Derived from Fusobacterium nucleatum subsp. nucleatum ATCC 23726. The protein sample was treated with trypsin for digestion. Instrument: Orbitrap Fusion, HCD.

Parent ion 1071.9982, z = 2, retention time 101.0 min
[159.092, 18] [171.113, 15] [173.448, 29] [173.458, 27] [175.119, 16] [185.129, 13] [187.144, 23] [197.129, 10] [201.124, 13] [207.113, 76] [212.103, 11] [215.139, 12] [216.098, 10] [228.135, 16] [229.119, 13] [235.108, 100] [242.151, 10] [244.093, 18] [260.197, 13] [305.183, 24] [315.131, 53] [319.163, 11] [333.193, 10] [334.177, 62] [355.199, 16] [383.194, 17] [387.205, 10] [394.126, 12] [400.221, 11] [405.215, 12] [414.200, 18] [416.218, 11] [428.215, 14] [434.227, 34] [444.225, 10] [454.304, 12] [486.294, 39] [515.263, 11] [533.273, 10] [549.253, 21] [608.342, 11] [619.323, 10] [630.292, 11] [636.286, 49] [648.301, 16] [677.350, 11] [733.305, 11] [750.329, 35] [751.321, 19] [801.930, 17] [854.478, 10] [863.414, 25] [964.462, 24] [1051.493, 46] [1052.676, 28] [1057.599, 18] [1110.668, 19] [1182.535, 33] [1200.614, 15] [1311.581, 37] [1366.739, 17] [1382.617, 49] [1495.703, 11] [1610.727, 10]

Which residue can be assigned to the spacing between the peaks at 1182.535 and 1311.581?
The gap is 129.046, which matches glutamate (E), residue mass 129.043.

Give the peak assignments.
y3 at 305.183 | y4 at 434.227 | y5 at 549.253 | y6 at 636.286 | y7 at 750.329 | y8 at 863.414 | y9 at 964.462 | y10 at 1051.493 | y11 at 1182.535 | y12 at 1311.581 | y13 at 1382.617 | y14 at 1495.703 | y15 at 1610.727 | b2 at 235.108 | b3 at 334.177 | b4 at 405.215 | b6 at 533.273 | b7 at 648.301 | y4-H2O at 416.218 | y7-NH3 at 733.305 | b4-H2O at 387.205 | b5-H2O at 444.225 | b6-H2O at 515.263 | b7-H2O at 630.292 | a2 at 207.113 | internal VA at 171.113 | internal IA at 185.129 | internal TL-CO at 187.144 | internal TL-H2O at 197.129 | internal DI-CO at 201.124 | internal TL at 215.139 | internal LN at 228.135 | internal DI at 229.119 | internal GAD at 244.093 | internal AGAD at 315.131

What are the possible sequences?
1. SFVAGADIAEMSTLNSDEGTK	very high, 99%

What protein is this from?
Enoyl-CoA hydratase/isomerase family protein (crt, D5RAC1), residues 58 to 78.

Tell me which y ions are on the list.
y3, y4, y5, y6, y7, y8, y9, y10, y11, y12, y13, y14 and y15.